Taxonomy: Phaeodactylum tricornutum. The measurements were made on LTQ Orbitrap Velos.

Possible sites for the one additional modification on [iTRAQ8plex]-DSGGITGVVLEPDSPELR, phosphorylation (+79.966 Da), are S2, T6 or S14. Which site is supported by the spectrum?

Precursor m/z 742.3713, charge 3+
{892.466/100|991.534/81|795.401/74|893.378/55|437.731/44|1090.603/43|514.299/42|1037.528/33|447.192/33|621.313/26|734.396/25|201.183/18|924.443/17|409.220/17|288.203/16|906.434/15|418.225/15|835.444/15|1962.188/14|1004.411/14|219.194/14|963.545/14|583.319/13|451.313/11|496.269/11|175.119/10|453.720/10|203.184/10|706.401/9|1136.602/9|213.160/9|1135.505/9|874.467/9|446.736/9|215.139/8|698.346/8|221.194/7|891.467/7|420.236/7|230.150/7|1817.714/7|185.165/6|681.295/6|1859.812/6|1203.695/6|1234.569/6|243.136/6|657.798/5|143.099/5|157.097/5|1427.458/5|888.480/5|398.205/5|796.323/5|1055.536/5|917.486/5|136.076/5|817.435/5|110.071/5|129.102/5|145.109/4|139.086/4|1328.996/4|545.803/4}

Position of the modification: S14. Written out: [iTRAQ8plex]-DSGGITGVVLEPDS[Phospho]PELR. What is seen for b7 at 892.466, y7 at 893.378 and b8 at 991.534 fits S14 and does not fit T6. S14, not S2, is consistent with b7 at 892.466, y7 at 893.378 and b8 at 991.534.

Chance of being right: 99%
Matched peaks: int GV-CO = 129.102 | int GV = 157.097 | y1 = 175.119 | int VL-CO = 185.165 | int VL = 213.160 | int IT = 215.139 | int LE = 243.136 | y2 = 288.203 | y7-H3PO4^2 = 398.205 | b1 = 420.236 | y7^2 = 447.192 | y4 = 514.299 | y5-H3PO4 = 583.319 | b4 = 621.313 | y5 = 681.295 | y6-H3PO4 = 698.346 | a5 = 706.401 | b5 = 734.396 | y7-H3PO4 = 795.401 | y6 = 796.323 | b6-H2O = 817.435 | b6 = 835.444 | b7 = 892.466 | y7 = 893.378 | y8-H3PO4 = 924.443 | a8 = 963.545 | b8 = 991.534 | y8-H2O = 1004.411 | y9-H3PO4 = 1037.528 | b9 = 1090.603 | y9 = 1135.505 | y10-H3PO4 = 1136.602 | b10 = 1203.695 | y10 = 1234.569